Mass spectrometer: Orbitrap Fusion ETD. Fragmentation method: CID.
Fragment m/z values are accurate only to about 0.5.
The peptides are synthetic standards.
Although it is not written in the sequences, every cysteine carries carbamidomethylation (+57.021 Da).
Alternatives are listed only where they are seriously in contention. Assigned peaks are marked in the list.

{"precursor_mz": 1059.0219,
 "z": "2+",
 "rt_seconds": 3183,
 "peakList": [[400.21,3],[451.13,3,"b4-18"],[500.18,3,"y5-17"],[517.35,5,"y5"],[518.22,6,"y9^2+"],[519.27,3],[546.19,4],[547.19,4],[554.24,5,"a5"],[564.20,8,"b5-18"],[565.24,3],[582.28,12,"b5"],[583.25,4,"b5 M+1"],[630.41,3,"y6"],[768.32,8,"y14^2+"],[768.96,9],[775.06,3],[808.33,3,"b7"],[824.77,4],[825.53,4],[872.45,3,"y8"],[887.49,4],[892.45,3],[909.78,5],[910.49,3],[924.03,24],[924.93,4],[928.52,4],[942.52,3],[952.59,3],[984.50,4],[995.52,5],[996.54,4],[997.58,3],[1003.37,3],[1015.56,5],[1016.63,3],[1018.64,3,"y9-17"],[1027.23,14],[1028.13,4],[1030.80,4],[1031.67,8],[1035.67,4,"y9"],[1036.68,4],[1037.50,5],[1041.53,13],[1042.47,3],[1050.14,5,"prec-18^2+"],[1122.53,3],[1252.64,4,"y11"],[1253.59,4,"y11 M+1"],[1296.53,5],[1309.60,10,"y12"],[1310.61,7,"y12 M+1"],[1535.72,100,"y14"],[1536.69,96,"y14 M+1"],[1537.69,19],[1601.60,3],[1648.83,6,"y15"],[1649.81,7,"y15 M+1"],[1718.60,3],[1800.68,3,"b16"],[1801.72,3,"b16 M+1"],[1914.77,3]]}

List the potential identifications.
#1 M[Oxidation]SSFLPEGGCYELLTVIGK 99%